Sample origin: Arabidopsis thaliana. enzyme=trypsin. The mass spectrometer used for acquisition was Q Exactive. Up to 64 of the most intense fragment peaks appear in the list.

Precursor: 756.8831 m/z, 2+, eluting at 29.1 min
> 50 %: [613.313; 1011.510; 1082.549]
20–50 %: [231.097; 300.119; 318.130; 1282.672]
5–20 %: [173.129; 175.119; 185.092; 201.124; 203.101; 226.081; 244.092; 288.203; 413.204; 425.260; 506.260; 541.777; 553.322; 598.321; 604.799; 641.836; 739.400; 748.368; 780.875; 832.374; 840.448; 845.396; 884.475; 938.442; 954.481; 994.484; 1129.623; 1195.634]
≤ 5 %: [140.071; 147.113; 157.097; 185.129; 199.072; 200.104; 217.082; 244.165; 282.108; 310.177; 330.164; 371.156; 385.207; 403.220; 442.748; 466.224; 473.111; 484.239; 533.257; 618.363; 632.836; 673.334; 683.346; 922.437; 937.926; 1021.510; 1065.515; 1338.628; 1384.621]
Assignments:
- int SL-28, 173.129
- y1, 175.119
- int LA, 185.129
- int ES-18, 199.072
- int SL, 201.124
- a2, 203.101
- int ES, 217.082
- b2, 231.097
- y2, 288.203
- b3-18, 300.119
- b3, 318.130
- int ESL, 330.164
- b4-18, 413.204
- y3, 425.260
- b5-18, 484.239
- y8(2+), 506.260
- y9(2+), 541.777
- y4, 553.322
- y10(2+), 598.321
- y11-18(2+), 632.836
- y11(2+), 641.836
- y5, 739.400
- p-17(2+), 748.368
- y6, 840.448
- y8-17, 994.484
- y8, 1011.510
- y9-17, 1065.515
- y9, 1082.549
- y10, 1195.634
- y11, 1282.672
Leading candidate: TESLAGNTWQHLR
Confidence: 0.99
Mods: none | Elemental formula: C65H101N21O21 | Intensity explained: 63% | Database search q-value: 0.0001 | Neutral mass: 1511.752 Da | Residues the ladder does not order: T1-E2, G6-N7